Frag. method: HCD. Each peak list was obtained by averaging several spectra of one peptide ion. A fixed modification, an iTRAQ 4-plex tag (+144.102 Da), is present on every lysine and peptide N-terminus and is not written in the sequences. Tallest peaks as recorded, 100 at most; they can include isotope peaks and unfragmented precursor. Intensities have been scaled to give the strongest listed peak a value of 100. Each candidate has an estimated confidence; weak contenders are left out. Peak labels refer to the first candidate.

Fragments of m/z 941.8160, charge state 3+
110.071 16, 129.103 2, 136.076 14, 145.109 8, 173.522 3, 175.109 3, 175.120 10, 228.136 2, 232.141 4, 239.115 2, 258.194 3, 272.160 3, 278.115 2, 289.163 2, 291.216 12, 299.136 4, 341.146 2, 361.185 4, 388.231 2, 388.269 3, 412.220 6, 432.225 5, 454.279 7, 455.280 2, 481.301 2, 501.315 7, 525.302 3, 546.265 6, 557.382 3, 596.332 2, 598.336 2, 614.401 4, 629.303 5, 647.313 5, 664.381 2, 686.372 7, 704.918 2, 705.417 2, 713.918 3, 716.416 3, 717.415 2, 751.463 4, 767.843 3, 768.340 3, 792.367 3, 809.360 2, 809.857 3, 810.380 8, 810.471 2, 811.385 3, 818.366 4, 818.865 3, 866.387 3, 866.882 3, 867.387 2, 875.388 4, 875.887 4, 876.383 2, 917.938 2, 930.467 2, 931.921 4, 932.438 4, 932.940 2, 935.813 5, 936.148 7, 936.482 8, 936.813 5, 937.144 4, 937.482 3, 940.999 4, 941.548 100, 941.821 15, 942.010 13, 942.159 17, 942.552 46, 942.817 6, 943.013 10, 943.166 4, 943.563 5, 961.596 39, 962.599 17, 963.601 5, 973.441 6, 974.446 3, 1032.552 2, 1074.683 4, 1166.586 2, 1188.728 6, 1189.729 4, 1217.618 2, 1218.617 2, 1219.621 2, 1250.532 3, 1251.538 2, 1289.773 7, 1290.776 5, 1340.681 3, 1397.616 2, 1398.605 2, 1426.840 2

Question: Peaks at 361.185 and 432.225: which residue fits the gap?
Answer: The spacing of 71.040 matches alanine (A), whose residue mass is 71.037.

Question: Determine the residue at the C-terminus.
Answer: R, that is, arginine.

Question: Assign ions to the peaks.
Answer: 110.07 is immonium H, 136.08 is immonium Y, 145.11 is intact tag, 175.12 is y1+, 228.14 is internal-NI, 232.14 is b1+, 239.12 is internal-HT, 278.12 is internal-YN, 289.16 is y2+, 361.19 is b2+, 388.23 is y3+, 432.23 is b3+, 481.30 is y8++, 501.32 is y4+, 546.27 is b4+, 614.40 is y5+, 629.30 is b5-H2O+, 647.31 is b5+, 704.92 is y12-H2O++, 705.42 is y12-H2O++ iso1, 713.92 is y12++, 751.46 is y6+, 767.84 is b11++, 768.34 is b11++ iso1, 792.37 is b6-H2O+, 809.36 is b12-H2O++, 809.86 is b12-NH3++, 810.38 is b6+, 811.39 is b6+ iso1, 818.37 is b12++, 818.87 is b12++ iso1, 866.39 is b13-H2O++, 866.88 is b13-H2O++ iso1, 867.39 is b13-H2O++ iso2, 875.39 is b13++, 875.89 is b13++ iso1, 876.38 is b13++ iso2, 931.92 is b14++, 932.44 is b14++ iso1, 932.94 is b14++ iso2, 935.81 is precursor-H2O+++, 936.15 is precursor-H2O+++ iso1, 936.48 is precursor-H2O+++ iso2, 936.81 is precursor-H2O+++ iso3, 941.82 is precursor+++, 942.16 is precursor+++ iso1, 961.60 is y8+, 962.60 is y8+ iso1, 963.60 is y8+ iso2, 973.44 is b7+, 974.45 is b7+ iso1, 1074.68 is y9+, 1188.73 is y10+, 1189.73 is y10+ iso1, 1218.62 is b19++, 1289.77 is y11+, 1290.78 is y11+ iso1, 1397.62 is b10+, 1398.61 is b10+ iso1, 1426.84 is y12+

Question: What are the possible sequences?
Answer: {"SEANTYYYNFHTNIPLHILVNR": 0.99}